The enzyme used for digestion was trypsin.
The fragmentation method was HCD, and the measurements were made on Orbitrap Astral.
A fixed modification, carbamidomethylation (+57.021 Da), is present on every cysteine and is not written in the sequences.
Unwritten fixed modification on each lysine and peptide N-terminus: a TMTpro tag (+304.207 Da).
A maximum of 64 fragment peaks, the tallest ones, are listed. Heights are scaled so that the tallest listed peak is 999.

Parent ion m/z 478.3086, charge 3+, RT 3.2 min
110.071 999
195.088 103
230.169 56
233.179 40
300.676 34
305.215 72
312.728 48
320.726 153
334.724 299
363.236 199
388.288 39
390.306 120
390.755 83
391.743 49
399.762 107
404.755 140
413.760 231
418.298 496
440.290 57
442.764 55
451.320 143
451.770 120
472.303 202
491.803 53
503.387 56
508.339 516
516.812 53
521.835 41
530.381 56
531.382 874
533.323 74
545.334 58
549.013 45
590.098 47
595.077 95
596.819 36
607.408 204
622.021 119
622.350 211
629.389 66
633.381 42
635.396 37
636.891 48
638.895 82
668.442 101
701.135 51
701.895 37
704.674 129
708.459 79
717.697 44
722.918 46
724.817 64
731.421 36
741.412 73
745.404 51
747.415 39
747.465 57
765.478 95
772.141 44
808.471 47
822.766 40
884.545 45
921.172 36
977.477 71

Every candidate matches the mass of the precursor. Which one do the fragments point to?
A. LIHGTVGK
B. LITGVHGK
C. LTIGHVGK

Answer: A
The b and y ion matches total 13 for A, 6 for B and 6 for C.

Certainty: confident
Interpreted peaks:
  110.07 Imm-H
  195.09 int. HG
  305.22 tag ion
  334.72 b3++
  363.24 b4++
  390.31 a1
  404.76 b5-H2O++
  413.76 b5++
  418.30 b1
  442.76 y6-H2O++
  451.32 y1
  451.77 y6++
  472.30 precursor-H2O+++
  491.80 b7++
  503.39 a2
  508.34 y2
  531.38 b2
  607.41 y3
  668.44 b3
  708.46 y4
  747.47 y5-H2O
  765.48 y5